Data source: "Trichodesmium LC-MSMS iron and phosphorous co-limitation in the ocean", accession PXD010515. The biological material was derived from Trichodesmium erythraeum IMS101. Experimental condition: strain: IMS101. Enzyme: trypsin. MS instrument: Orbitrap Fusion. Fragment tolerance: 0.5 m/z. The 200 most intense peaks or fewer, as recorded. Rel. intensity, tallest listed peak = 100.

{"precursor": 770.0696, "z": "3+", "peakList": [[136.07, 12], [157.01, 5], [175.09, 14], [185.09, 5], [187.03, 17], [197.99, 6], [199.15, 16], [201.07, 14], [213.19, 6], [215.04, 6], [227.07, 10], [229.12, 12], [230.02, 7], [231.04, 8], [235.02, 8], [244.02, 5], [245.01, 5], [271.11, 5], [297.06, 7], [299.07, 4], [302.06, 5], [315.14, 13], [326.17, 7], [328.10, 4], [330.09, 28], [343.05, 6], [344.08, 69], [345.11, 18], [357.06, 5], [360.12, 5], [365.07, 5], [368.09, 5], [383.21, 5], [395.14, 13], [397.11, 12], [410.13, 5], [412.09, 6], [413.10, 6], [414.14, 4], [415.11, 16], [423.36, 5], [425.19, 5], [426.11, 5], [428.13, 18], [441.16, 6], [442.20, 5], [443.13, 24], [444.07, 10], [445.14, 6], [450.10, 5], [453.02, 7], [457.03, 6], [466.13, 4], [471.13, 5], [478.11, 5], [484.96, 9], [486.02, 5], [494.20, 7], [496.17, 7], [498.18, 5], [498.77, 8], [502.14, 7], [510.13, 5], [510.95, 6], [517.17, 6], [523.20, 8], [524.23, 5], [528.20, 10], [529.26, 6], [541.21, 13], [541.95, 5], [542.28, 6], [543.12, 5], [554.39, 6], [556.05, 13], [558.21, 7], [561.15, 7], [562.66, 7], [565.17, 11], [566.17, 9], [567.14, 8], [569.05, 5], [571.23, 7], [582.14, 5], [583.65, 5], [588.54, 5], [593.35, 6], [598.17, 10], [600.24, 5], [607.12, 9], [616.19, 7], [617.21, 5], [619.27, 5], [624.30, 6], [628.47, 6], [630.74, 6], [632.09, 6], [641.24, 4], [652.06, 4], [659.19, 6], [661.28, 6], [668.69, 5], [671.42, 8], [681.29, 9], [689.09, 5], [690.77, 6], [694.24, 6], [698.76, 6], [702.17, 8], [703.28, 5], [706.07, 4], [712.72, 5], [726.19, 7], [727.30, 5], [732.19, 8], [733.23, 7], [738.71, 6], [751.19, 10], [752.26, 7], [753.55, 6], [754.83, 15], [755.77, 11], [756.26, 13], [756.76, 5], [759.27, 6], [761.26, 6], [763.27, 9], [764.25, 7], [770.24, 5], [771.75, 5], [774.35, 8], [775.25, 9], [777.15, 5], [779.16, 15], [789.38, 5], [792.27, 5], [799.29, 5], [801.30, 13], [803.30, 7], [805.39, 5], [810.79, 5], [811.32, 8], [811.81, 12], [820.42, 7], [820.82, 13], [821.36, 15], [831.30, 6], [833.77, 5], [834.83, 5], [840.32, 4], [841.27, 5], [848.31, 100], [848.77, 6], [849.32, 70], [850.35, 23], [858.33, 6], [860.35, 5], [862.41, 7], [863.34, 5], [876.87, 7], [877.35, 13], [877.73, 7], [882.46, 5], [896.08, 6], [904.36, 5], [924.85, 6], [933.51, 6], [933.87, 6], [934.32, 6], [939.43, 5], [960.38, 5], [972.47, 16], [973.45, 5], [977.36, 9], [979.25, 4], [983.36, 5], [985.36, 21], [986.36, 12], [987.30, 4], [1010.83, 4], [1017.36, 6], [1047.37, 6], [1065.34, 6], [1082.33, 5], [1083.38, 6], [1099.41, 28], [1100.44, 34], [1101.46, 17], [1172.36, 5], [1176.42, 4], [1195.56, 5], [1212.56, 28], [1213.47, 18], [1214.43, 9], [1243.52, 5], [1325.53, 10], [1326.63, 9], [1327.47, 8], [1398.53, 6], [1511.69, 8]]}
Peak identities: [(175.09, "y1"), (395.14, "y3"), (494.20, "y4"), (565.17, "y5"), (694.24, "y6"), (751.19, "y7"), (848.31, "y8"), (985.36, "y9"), (1099.41, "y10"), (1212.56, "y11"), (607.12, "y11^2+"), (1325.53, "y12"), (756.26, "y14^2+"), (820.82, "y15^2+"), (877.35, "y16^2+"), (229.12, "b2"), (344.08, "b3"), (443.13, "b4"), (811.32, "y15-H2O^2+"), (201.07, "a2"), (415.11, "a4"), (528.20, "a5"), (541.21, "y10-H2O^2+ or y15-H2O^3+"), (136.07, "imm(Y)"), (986.36, "y9 M+1"), (1213.47, "y11 M+1"), (1326.63, "y12 M+1")]
Shortlist:
1. IDDVLIENALLNHPGEAVGYR 99%
PTMs: none
Chemical formula: C102H162N28O33
Theoretical neutral mass: 2307.1859 Da
Matched intensity: 28%
Cleavages seen: 17 of 20
Source protein: Beta-lactamase-like (Tery_1865, Q114F3)
Location: 146-166
Species: Trichodesmium erythraeum
Observed mass: 2307.187 Da
Residues the ladder does not order: I1-D2, N8-A9, G19-Y20